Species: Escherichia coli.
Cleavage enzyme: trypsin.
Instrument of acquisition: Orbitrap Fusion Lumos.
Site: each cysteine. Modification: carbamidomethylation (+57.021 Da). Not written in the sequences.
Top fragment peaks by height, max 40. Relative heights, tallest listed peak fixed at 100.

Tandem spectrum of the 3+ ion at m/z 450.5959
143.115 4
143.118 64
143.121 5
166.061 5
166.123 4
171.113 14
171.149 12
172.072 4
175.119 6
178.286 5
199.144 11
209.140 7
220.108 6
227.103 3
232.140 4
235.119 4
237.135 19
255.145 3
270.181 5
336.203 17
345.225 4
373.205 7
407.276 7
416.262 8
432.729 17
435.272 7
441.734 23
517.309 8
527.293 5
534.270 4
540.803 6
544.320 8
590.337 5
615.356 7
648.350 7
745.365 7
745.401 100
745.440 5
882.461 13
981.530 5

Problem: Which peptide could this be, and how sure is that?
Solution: GLVVVHPMTALGR
Conf.: high, 99%

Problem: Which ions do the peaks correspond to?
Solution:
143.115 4 [?]
143.118 64 [a2]
143.121 5 [?]
166.061 5 [?]
166.123 4 [?]
171.113 14 [b2]
171.149 12 [int. VV-CO]
172.072 4 [?]
175.119 6 [y1]
178.286 5 [?]
199.144 11 [int. VV]
209.140 7 [int. VH-CO]
220.108 6 [?]
227.103 3 [?]
232.140 4 [y2]
235.119 4 [int. HP]
237.135 19 [int. VH]
255.145 3 [?]
270.181 5 [b3]
336.203 17 [int. VVH]
345.225 4 [y3]
373.205 7 [y7++]
407.276 7 [?]
416.262 8 [y4]
432.729 17 [y8-H2O++]
435.272 7 [int. VVVH]
441.734 23 [y8++]
517.309 8 [y5]
527.293 5 [?]
534.270 4 [?]
540.803 6 [y10++]
544.320 8 [?]
590.337 5 [y11++]
615.356 7 [?]
648.350 7 [y6]
745.365 7 [?]
745.401 100 [y7]
745.440 5 [?]
882.461 13 [y8]
981.530 5 [y9]

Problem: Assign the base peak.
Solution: m/z 745.401: y7, the last 7 residues (PMTALGR), charge 1+.

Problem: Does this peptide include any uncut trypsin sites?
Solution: There are none.

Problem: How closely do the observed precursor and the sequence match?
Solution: The calculated m/z comes out at 450.5956, for an error of +0.7 ppm.